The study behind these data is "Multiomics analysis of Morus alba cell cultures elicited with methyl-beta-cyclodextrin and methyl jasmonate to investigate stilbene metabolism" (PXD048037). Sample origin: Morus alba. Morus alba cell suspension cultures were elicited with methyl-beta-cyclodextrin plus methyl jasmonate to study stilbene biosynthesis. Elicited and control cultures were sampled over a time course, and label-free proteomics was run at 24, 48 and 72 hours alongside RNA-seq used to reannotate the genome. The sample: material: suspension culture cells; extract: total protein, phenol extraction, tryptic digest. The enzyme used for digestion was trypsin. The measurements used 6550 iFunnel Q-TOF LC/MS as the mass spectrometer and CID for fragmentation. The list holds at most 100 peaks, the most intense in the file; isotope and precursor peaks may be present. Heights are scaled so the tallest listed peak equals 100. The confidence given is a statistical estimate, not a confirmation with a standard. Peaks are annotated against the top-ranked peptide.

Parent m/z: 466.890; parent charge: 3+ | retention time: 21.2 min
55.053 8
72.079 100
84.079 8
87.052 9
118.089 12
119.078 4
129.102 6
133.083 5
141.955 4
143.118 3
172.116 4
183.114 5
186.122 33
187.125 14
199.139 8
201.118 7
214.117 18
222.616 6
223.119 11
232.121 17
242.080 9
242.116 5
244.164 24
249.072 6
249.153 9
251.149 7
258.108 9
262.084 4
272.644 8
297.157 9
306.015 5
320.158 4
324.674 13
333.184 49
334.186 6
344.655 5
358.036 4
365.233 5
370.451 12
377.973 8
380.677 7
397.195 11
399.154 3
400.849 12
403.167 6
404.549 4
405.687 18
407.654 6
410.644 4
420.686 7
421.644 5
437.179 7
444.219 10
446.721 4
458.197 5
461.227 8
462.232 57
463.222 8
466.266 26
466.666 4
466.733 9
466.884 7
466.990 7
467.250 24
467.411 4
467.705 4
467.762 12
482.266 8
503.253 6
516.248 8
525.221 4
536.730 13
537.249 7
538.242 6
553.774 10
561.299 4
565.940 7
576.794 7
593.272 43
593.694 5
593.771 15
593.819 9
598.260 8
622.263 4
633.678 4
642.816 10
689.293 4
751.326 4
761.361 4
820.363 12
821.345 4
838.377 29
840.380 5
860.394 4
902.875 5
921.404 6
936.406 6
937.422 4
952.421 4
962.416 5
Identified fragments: 333.184: y3; 462.232: y4; 561.299: y5; 324.674: y6^2+; 536.730: y10^2+; 593.272: y11^2+; 642.816: y12^2+; 214.117: b2; 751.326: b7; 838.377: b8; 937.422: b9; 444.219: y4-H2O; 222.616: y4-H2O^2+; 272.644: y5-NH3^2+; 820.363: b8-H2O; 821.345: b8-NH3; 525.221: b10-NH3^2+; 186.122: a2; 251.149: int IH; 72.079: immonium V; 334.186: y3 M+1; 593.771: y11^2+ M+1
Top candidate: NVIHGS(fo)DSVESAR
Match confidence: tentative, 60%
Lower-ranked matches: NVIHGSDS(fo)VESAR (speculative, 25%)
The fragments leave the site open.
Protein: Nucleoside diphosphate kinase (L484_001634, W9SL33)